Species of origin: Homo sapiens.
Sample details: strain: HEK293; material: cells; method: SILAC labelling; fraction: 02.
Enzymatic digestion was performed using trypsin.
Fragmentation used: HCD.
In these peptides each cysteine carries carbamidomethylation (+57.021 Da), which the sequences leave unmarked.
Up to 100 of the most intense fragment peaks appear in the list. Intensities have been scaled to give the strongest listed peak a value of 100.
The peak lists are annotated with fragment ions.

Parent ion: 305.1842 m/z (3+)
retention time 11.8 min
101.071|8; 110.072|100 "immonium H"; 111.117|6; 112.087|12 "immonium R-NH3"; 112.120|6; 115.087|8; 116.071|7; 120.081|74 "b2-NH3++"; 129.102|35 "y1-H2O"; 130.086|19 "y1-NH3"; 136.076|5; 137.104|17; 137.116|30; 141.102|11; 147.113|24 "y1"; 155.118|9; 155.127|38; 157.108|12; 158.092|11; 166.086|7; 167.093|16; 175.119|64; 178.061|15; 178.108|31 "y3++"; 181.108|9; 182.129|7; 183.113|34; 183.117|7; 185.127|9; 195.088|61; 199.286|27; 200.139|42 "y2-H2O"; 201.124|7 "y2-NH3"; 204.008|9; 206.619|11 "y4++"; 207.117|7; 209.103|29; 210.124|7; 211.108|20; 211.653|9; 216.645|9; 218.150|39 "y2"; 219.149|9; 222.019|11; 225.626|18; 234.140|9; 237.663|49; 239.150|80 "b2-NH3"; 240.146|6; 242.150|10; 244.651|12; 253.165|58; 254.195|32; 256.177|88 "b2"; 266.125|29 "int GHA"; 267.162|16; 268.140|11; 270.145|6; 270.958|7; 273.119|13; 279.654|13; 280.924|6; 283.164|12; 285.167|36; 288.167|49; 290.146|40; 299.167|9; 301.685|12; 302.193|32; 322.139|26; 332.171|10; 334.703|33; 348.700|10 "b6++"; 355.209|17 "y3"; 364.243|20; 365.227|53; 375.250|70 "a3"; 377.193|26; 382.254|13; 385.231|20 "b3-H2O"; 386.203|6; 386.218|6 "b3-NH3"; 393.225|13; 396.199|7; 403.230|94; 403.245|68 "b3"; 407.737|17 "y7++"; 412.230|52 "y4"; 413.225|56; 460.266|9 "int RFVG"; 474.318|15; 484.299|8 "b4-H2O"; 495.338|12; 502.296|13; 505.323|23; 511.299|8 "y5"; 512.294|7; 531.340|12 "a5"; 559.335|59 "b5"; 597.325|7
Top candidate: VRFVGHAK
Estimated confidence: 99%
Theoretical neutral mass: 912.5294 Da
Error: +1.5 ppm
Matched intensity: 40%
Order not fixed by the main ion series: none